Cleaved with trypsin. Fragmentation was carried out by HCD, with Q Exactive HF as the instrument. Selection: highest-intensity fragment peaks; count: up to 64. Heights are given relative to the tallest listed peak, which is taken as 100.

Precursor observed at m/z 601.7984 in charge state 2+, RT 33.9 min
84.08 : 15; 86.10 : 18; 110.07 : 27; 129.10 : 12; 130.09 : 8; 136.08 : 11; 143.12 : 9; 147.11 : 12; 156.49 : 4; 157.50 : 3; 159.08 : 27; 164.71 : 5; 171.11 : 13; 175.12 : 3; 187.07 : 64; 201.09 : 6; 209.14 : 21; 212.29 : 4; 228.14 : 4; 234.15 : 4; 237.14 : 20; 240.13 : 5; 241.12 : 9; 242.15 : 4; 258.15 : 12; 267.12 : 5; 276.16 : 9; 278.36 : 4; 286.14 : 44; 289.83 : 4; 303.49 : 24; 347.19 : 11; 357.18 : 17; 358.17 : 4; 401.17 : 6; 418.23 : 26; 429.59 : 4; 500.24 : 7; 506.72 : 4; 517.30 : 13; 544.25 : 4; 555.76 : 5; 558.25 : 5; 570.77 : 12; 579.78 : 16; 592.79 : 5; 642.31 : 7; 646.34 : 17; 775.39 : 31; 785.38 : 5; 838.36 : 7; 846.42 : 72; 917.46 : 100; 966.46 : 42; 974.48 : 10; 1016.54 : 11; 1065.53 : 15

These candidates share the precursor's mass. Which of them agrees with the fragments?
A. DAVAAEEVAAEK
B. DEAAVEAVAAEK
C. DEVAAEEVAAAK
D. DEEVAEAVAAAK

Best fit: A

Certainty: 99%
Ion assignments: y1 +K (147.11) | y2 +E (276.16) | y3 +A (347.19) | y4 +A (418.23) | y5 +V (517.30) | y6 +E (646.34) | y7 +E (775.39) | y8 +A (846.42) | y9 +A (917.46) | y10 +V (1016.54) | b2 +DA (187.07) | b3 +V (286.14) | b4 +A (357.18) | b8 (785.38) | y1-H2O (129.10) | y1-NH3 (130.09) | a2 (159.08) | a3 (258.15) | precursor-H2O^2 (592.79) | internal-AV-CO (143.12) | internal-AV (171.11) | internal-AE (201.09) | internal-AVA (242.15) | internal-AAEE (401.17) | imm K-NH3 (84.08)